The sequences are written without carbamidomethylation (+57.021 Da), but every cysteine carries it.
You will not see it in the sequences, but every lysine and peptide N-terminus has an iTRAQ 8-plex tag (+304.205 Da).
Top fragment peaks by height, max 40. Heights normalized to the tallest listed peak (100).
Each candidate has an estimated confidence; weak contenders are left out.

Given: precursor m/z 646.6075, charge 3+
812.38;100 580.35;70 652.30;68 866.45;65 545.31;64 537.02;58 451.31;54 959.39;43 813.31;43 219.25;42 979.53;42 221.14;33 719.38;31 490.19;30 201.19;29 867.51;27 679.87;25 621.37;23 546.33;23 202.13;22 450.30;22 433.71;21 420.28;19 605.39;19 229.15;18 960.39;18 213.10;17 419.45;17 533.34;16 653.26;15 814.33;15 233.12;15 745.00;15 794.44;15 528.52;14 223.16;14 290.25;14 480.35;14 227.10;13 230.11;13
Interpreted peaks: 290.25 [y2 +DR], 450.30 [y3 +C], 652.30 [y5 +DS], 812.38 [y6 +C], 959.39 [y7 +F], 480.35 [y7++], 537.02 [y8++ +L], 419.45 [b1 +N], 605.39 [b3 +AD], 719.38 [b4 +N], 866.45 [b5 +M[Oxidation]], 433.71 [b5++], 979.53 [b6 +L], 745.00 [b10++], 490.19 [b6++ or b2], 653.26 [y5 isotope], 813.31 [y6 isotope], 867.51 [b5 isotope], 960.39 [y7 isotope]
Peptide candidates:
- NADNM[Oxidation]LFCDSCDR	99%
Modified residues: oxidation on M5
Error: -0.7 ppm
Explained intensity: 54%
Backbone bonds with an ion: 9 of 12
Observed mass: 1936.801 Da
Order not fixed by the main ion series: A2-D3, D9-S10, D12-R13

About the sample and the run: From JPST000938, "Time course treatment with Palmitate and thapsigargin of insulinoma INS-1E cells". Origin (species): Rattus rattus. Conditions of this sample: material: INS-1E insulinoma cells; strain: INS-1E. The proteins underwent trypsin digestion. How were the spectra acquired? On LTQ Orbitrap Velos, using CID. MS2 resolution: low (0.5 m/z tolerance).